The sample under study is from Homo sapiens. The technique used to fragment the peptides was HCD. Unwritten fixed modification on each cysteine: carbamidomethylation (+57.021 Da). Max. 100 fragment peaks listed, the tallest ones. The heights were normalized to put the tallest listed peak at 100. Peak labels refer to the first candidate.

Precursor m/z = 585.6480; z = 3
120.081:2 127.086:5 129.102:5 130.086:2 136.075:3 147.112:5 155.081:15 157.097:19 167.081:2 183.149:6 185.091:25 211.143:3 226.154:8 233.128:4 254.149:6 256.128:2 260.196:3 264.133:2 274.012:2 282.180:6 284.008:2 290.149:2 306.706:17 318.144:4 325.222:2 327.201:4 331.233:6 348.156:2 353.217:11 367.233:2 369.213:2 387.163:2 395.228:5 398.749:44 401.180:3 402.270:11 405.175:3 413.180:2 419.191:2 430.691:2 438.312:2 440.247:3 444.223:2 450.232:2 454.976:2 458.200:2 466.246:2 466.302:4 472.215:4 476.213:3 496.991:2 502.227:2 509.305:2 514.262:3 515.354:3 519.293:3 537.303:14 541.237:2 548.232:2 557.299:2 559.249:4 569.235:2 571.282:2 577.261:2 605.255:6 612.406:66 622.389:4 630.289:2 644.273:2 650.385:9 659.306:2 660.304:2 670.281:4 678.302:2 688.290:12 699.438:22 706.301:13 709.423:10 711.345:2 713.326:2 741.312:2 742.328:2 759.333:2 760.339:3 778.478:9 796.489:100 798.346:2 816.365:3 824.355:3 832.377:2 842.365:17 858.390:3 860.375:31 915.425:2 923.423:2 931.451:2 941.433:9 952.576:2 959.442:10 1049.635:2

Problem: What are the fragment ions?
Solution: 147.112 -> y1 | 260.196 -> y2 | 331.233 -> y3 | 402.270 -> y4 | 515.354 -> y5 | 612.406 -> y6 | 306.706 -> y6^2 | 699.438 -> y7 | 796.489 -> y8 | 398.749 -> y8^2 | 952.576 -> y10 | 1049.635 -> y11 | 155.081 -> b2 | 318.144 -> b3 | 405.175 -> b4 | 476.213 -> b5 | 605.255 -> b6 | 706.301 -> b7 | 860.375 -> b9 | 959.442 -> b10 | 129.102 -> y1-18 | 130.086 -> y1-17 | 778.478 -> y8-18 | 387.163 -> b4-18 | 458.200 -> b5-18 | 688.290 -> b7-18 | 842.365 -> b9-18 | 941.433 -> b10-18 | 127.086 -> a2 | 290.149 -> a3 | 577.261 -> a6 | 832.377 -> a9 | 931.451 -> a10 | 157.097 -> int GV | 167.081 -> int PS-18 | 183.149 -> int PI-28 | 185.091 -> int PS | 211.143 -> int PI | 254.149 -> int PGV | 256.128 -> int TPG | 282.180 -> int PIA | 348.156 -> int PYS | 353.217 -> int PIAA | 369.213 -> int SPIA | 395.228 -> int PSPI | 419.191 -> int PYSA | 466.302 -> int PIAAL | 537.303 -> int PSPIAA | 548.232 -> int PYSAE | 136.075 -> Y immonium

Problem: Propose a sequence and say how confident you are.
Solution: GPYSAETPGVPSPIAALK, probability 0.99

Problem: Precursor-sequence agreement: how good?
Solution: From the calculated m/z, 585.6490, an error of -1.6 ppm follows.

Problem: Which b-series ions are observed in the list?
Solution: b2, b3, b4, b5, b6, b7, b9 and b10.

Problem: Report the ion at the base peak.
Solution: m/z 796.489 is y8: the last 8 residues (PSPIAALK), charge 1+.

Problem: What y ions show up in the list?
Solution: y1, y2, y3, y4, y5, y6, y7, y8, y10 and y11.